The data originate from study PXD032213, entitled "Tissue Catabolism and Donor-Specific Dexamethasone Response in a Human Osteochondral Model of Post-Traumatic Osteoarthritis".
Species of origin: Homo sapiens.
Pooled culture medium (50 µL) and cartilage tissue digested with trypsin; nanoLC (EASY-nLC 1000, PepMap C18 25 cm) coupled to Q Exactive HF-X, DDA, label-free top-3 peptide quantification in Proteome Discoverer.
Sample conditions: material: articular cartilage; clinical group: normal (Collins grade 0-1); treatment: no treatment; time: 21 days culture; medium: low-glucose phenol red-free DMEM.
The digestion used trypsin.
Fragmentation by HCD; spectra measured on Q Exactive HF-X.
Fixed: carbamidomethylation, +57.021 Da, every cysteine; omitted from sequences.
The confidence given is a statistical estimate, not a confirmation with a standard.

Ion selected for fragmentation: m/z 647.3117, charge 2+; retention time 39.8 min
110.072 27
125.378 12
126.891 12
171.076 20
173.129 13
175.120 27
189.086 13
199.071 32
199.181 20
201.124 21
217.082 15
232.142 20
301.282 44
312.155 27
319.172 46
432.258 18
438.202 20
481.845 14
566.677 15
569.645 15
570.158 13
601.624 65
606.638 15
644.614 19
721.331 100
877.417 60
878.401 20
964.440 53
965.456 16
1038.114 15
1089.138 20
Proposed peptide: ESLSGVCEISGR
Certainty: firm, 99%
PTMs: only the fixed ones
Calculated monoisotopic mass: 1292.6031 Da
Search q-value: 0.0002
From protein: Defensin alpha 5 (DEFA5, Q01523)
Protein positions: 76-87
Species: Homo sapiens
Explained peaks: int(SL-CO) (173.129), y_1 (175.120), a_2 (189.086), b_2-H2O (199.071), int(SL) (201.124), b_2 (217.082), y_2 (232.142), b_3-H2O (312.155), y_3 (319.172), y_4 (432.258), y_6 (721.331), y_8 (877.417), y_9 (964.440)